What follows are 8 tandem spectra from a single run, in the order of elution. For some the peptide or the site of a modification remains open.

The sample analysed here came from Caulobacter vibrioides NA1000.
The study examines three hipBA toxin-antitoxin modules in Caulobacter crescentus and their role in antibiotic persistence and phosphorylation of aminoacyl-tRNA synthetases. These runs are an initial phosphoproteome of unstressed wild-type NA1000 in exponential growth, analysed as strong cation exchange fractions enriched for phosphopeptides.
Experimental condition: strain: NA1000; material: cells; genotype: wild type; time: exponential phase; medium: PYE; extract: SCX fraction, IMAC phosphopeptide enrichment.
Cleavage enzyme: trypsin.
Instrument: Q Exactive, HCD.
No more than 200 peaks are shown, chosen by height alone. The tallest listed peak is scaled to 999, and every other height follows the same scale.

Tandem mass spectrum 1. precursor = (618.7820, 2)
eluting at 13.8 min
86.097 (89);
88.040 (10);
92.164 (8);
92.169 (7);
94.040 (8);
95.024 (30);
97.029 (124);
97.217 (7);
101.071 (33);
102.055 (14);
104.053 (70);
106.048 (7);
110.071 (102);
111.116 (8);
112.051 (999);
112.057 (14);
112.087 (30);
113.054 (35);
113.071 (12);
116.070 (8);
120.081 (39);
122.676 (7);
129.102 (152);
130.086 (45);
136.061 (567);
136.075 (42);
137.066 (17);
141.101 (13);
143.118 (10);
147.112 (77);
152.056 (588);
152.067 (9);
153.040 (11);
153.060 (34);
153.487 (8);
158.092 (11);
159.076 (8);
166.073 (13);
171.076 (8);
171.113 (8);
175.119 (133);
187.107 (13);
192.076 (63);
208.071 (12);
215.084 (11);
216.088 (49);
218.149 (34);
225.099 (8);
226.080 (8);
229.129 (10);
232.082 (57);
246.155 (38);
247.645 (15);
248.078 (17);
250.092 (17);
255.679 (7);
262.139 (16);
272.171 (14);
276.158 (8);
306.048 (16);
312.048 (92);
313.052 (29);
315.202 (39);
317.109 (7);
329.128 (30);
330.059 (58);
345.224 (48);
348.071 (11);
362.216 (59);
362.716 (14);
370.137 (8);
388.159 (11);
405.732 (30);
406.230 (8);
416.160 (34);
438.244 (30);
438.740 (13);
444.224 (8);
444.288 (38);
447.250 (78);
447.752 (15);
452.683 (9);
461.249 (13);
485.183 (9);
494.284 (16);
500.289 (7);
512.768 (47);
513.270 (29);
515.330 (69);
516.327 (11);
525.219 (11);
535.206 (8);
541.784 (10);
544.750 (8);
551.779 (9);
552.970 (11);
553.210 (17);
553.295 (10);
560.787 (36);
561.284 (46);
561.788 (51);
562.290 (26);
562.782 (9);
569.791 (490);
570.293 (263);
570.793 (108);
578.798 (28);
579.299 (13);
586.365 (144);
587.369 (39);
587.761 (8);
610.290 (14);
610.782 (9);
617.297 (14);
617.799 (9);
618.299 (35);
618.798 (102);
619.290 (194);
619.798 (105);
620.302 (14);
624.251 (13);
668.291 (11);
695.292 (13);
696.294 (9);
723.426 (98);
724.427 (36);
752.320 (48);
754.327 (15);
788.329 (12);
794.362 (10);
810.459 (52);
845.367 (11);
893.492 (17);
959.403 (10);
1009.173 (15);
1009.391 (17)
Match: GGMT(+79.97)SHAAVVAR (99%)
Peak identities:
mz,ion
104.053,M immonium
110.071,H immonium
112.087,R-NH3 immonium
158.092,y1-NH3
175.119,y1
229.129,y2-NH3
246.155,y2
329.128,b4-H3PO4
345.224,y3
362.216,y7^2
362.716,y7^2+i
405.732,y8^2
406.230,y8^2+i
416.160,b5-H3PO4
444.288,y4
447.250,y9-H3PO4^2
447.752,y9-H3PO4^2+i
512.768,y10-H3PO4^2
513.270,y10-H3PO4^2+i
515.330,y5
569.791,precursor-H3PO4^2
570.293,precursor-H3PO4^2+i
570.793,precursor-H3PO4^2+2i
586.365,y6
587.369,y6+i
624.251,b7-H3PO4
695.292,b8-H3PO4
696.294,b8-H3PO4+i
723.426,y7
724.427,y7+i
794.362,b9-H3PO4
810.459,y8
893.492,y9-H3PO4

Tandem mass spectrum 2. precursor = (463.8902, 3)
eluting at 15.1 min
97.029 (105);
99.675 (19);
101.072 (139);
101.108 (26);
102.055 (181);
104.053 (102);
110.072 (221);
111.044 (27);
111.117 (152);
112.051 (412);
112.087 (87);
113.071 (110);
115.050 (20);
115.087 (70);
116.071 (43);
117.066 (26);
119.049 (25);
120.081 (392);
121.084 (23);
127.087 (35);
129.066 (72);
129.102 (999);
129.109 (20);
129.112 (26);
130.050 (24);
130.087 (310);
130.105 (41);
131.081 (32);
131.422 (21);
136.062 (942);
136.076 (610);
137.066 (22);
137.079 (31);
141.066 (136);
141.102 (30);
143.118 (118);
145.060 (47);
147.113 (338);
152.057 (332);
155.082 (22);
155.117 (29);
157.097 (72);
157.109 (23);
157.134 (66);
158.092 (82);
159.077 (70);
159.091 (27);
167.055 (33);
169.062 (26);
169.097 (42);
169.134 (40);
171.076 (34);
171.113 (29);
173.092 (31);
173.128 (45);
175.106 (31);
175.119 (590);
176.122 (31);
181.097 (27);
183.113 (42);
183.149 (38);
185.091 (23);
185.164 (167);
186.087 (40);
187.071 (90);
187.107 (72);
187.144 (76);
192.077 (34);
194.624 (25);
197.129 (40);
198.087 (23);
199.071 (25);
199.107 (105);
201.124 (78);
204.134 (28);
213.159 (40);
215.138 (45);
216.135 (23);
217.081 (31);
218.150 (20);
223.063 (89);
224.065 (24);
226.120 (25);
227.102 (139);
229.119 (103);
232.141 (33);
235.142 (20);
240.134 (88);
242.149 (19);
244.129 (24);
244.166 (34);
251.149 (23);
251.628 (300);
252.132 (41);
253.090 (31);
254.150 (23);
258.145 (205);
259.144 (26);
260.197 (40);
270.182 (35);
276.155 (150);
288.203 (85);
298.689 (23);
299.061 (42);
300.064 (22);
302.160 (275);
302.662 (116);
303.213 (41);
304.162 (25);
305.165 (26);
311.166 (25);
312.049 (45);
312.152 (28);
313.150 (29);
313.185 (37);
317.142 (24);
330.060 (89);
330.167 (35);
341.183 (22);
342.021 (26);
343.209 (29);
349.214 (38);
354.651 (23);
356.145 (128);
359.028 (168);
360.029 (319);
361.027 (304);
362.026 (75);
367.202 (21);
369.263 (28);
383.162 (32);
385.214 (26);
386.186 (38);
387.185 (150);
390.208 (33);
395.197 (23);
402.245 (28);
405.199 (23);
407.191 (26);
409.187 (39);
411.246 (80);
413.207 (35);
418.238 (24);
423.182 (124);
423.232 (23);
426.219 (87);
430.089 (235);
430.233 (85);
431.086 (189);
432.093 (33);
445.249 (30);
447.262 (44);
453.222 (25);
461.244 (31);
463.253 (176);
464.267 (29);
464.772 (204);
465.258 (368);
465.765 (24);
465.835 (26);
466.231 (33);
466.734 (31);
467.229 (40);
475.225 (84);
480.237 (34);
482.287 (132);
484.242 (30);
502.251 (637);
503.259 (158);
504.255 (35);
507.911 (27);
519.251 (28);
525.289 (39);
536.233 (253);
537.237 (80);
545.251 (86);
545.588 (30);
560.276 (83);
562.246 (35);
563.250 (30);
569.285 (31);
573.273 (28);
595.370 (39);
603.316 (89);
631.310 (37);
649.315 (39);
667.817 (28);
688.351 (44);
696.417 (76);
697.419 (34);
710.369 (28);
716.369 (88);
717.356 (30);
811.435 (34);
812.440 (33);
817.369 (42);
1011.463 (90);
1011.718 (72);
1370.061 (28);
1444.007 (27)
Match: VEASWTGRY(+79.97)LK (35%)
Peak identities:
mz,ion
101.108,K immonium
102.055,E immonium
112.087,R-NH3 immonium
129.102,y1-H2O
129.112,R immonium
130.087,y1-NH3
136.076,Y immonium
137.079,Y immonium+i
147.113,y1
159.091,W immonium
201.124,a2
229.119,b2
260.197,y2
330.167,y4^2
387.185,b4
573.273,b5

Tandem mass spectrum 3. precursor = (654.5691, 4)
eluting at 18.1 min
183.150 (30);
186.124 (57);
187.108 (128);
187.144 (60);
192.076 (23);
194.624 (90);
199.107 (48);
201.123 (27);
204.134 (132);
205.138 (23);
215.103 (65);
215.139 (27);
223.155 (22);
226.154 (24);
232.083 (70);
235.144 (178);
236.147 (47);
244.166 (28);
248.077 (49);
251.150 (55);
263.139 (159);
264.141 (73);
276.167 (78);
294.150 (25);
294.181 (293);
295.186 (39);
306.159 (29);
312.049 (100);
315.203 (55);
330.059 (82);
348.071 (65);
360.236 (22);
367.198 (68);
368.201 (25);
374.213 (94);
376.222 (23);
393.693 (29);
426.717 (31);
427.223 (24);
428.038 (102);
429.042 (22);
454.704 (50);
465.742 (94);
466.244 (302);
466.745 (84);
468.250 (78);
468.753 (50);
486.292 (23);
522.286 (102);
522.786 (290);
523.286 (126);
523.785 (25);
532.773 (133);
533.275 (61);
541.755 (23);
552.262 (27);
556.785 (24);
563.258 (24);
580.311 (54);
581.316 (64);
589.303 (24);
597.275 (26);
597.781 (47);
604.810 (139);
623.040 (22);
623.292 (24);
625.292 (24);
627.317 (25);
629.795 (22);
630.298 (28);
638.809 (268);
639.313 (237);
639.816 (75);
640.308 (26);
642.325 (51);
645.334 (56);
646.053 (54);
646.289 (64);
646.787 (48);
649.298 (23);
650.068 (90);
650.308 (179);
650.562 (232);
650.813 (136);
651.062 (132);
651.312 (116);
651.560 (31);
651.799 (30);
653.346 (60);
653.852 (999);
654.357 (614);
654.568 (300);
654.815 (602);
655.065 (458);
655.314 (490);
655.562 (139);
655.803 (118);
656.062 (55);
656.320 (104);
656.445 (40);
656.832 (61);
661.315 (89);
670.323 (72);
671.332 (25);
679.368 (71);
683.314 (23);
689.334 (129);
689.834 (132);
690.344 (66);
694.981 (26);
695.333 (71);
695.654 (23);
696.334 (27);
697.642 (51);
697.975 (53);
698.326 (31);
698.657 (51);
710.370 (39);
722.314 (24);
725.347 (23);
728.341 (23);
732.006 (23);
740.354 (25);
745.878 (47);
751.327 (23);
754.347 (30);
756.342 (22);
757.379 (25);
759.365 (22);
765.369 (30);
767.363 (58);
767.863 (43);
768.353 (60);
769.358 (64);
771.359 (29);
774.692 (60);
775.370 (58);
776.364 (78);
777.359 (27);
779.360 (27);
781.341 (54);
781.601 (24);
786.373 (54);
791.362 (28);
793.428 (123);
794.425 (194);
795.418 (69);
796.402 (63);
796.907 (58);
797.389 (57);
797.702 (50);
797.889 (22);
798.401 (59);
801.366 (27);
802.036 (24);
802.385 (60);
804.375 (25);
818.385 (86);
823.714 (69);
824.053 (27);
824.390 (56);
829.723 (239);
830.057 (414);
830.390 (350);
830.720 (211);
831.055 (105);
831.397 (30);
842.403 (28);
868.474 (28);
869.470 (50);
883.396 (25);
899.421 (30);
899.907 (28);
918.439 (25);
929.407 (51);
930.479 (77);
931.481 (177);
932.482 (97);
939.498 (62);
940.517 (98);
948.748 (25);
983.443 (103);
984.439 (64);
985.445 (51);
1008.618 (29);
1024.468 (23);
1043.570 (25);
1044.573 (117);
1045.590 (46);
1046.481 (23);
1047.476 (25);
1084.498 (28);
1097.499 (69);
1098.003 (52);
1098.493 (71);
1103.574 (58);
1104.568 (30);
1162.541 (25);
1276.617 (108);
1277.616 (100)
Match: unassigned
Part of the spectrum fits: YVIHNVAAAYGK (2+, m/z 653.35): y2 204.134, b2 263.139, y3 367.198, b3 376.222, y6 580.311, y9 930.479, b9 939.498, y10 1043.570

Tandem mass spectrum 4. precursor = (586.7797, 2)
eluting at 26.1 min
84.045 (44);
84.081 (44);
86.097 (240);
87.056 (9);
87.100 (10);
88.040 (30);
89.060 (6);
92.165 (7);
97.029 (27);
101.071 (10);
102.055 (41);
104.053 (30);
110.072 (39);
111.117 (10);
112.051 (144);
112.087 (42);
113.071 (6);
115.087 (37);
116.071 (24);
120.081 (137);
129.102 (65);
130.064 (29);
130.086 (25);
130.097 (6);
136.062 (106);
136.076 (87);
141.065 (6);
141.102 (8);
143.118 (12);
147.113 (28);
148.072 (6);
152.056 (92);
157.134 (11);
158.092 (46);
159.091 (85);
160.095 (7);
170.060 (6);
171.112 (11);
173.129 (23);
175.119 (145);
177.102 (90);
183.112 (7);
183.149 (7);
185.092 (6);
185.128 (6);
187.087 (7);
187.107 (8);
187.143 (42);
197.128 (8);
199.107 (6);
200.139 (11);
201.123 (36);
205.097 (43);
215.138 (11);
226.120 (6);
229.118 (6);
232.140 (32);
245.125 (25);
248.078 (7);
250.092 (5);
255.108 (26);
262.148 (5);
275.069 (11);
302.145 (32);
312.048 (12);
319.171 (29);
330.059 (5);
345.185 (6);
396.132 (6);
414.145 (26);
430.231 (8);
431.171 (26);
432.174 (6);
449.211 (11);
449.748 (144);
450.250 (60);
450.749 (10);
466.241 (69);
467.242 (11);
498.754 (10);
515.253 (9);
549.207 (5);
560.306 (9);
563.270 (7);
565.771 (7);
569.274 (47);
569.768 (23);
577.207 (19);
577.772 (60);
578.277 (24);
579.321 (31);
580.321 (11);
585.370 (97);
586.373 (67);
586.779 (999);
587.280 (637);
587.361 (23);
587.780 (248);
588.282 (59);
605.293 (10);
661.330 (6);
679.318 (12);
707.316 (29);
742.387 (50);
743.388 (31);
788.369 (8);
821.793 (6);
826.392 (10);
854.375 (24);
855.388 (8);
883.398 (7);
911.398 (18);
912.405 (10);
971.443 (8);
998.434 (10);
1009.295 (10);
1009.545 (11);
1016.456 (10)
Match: KPT(+79.97)RSGFGSR (40%)
Peak identities:
mz,ion
84.081,K-NH3 immonium
112.087,R-NH3 immonium
120.081,F immonium
158.092,y1-NH3
175.119,y1
245.125,y2-NH3
262.148,y2
302.145,y3-NH3
319.171,y3
449.211,y4-NH3
466.241,y4
467.242,y4+i
563.270,b4
577.772,precursor-H2O^2
578.277,precursor-H2O^2+i
586.779,precursor^2
587.280,precursor^2+i
587.780,precursor^2+2i
588.282,precursor^2+3i
679.318,a6
707.316,b6
826.392,a7
854.375,b7
911.398,b8
912.405,b8+i
998.434,b9

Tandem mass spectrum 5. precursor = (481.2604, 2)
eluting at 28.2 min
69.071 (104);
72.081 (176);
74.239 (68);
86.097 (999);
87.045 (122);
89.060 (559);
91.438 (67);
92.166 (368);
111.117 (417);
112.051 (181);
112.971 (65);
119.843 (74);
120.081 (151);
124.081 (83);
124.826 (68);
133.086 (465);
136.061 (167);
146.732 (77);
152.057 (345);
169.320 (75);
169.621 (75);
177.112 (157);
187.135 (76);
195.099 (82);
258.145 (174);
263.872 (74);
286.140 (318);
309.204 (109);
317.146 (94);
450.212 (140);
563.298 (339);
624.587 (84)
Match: ADVLLAM(+15.99)GR (60%)
Peak identities:
mz,ion
72.081,V immonium
86.097,L/I immonium
258.145,a3
286.140,b3
450.212,y4
563.298,y5

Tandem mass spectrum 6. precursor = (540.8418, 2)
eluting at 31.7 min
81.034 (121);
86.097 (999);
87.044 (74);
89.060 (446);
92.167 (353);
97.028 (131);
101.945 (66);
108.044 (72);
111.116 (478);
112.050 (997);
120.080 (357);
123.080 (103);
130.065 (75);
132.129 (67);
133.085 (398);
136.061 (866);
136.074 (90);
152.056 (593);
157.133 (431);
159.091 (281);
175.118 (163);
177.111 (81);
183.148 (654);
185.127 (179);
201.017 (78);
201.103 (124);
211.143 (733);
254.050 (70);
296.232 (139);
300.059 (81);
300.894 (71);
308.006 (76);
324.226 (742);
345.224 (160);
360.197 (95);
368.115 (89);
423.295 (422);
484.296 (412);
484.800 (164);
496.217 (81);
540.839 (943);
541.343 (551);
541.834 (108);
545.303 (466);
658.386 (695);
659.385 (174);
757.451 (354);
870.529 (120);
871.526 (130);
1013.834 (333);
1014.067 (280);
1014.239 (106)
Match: ALLRQPARR (30%)
Peak identities:
mz,ion
86.097,L/I immonium
157.133,a2
175.118,y1
185.127,b2
540.839,precursor^2
541.343,precursor^2+i

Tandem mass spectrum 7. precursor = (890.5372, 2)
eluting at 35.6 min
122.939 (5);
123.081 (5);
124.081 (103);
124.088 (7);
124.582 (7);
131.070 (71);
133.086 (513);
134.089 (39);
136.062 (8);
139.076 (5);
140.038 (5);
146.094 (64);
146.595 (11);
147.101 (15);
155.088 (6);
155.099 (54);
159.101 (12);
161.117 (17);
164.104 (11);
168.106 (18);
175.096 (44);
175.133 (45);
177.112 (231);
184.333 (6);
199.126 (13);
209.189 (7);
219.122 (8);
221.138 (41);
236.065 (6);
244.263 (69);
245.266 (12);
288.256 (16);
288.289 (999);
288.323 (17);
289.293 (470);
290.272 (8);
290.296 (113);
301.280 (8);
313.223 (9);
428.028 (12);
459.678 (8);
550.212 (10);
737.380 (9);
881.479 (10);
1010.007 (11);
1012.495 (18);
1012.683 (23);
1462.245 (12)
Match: unknown

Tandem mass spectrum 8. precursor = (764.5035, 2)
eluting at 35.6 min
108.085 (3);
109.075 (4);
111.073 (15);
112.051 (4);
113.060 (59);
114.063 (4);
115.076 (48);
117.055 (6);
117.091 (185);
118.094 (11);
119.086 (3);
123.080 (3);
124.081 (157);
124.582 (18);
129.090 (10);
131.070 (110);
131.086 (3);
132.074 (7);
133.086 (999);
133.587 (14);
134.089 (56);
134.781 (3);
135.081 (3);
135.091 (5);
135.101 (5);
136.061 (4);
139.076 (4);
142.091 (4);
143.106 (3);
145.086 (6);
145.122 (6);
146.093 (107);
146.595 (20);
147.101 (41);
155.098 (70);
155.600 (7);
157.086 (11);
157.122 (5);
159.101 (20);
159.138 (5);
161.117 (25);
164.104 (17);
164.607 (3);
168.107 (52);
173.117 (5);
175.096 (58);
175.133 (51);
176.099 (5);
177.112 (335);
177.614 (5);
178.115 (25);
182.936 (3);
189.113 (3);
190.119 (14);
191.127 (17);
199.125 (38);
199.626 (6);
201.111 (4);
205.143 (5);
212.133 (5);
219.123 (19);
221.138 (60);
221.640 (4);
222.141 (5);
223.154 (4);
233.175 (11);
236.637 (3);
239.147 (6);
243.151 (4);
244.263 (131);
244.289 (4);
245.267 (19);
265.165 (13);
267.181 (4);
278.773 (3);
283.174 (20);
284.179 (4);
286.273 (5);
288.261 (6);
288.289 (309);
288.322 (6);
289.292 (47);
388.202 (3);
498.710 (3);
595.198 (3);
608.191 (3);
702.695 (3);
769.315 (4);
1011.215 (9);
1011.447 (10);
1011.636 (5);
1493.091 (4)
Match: unknown